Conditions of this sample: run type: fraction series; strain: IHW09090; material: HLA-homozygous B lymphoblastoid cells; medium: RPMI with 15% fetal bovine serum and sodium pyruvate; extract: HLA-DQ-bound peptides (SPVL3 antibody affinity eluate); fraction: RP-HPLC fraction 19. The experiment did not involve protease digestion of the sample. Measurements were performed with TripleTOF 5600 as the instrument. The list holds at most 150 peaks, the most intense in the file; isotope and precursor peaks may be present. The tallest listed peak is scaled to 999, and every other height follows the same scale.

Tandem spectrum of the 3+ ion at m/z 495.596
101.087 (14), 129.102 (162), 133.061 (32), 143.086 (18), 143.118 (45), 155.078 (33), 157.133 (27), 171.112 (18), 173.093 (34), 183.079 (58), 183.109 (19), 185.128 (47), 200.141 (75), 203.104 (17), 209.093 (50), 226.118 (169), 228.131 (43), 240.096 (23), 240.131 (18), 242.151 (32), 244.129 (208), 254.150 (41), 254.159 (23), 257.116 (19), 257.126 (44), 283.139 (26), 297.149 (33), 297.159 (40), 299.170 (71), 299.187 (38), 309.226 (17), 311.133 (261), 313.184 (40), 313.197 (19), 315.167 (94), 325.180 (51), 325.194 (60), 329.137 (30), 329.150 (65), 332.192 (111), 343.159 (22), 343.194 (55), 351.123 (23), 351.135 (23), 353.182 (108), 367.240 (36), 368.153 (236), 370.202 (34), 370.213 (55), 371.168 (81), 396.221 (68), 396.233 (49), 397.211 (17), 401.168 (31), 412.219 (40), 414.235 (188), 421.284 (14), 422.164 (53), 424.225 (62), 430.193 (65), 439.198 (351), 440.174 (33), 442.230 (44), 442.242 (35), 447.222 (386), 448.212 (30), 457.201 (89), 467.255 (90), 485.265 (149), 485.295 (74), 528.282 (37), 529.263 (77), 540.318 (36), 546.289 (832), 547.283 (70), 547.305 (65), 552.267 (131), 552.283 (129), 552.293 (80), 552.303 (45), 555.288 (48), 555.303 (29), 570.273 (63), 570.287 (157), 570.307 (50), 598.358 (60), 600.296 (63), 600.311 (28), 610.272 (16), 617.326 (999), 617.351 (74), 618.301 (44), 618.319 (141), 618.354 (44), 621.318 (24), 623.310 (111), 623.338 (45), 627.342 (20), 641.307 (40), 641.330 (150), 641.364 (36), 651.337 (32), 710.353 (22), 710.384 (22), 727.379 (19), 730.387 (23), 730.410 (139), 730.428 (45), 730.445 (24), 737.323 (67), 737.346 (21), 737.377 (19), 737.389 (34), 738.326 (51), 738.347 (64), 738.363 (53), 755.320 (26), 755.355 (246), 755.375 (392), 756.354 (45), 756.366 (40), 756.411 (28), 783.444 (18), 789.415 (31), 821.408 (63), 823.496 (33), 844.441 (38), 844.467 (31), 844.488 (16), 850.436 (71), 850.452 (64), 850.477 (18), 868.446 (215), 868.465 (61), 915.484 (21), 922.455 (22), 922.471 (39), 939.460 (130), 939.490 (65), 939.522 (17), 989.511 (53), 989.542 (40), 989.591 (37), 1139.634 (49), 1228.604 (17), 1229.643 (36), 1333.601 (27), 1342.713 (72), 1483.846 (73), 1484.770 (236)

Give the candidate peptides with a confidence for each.
EAQGALANIAVDKAN 0.99

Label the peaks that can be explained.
{"617.326": "y6", "546.289": "y5", "755.375": "b8", "447.222": "y4", "439.198": "b5-H2O", "311.133": "b3-H2O", "1484.770": "prec", "368.153": "b4-H2O", "868.446": "b9", "244.129": "int DK", "414.235": "int AVDK", "570.287": "b6", "641.330": "b7", "730.410": "y7", "552.283": "b6-H2O", "332.192": "y3", "623.310": "b7-H2O", "315.167": "y3-NH3", "457.201": "b5", "529.263": "y5-NH3", "200.141": "int KA", "850.436": "b9-H2O", "299.170": "int LAN", "430.193": "y4-NH3", "939.490": "b10", "329.150": "b3", "738.347": "b8-NH3", "600.296": "y6-NH3", "183.079": "b2-H2O", "570.307": "y12-NH3++", "185.128": "int AL", "143.118": "int AV-CO", "257.126": "int AQG", "922.471": "b10-NH3", "844.441": "y8", "528.282": "y5-H2O", "173.093": "a2", "440.174": "b5-NH3", "133.061": "y1", "242.151": "int GAL", "157.133": "int AL-CO", "737.346": "b8-H2O", "915.484": "y9", "727.379": "a8", "171.112": "int AV"}

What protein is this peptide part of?
HLA class II histocompatibility antigen, DR alpha chain (HLA-DRA, P01903), residues 80 to 94.

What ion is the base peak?
The peak at m/z 617.326 comes from y6, that is, the last 6 residues (AVDKAN), charge 1+.

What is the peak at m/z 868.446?
The annotation at m/z 868.446 is b9, which stands for the first 9 residues (EAQGALANI), charge 1+.

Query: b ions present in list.
b3, b5, b6, b7, b8, b9 and b10.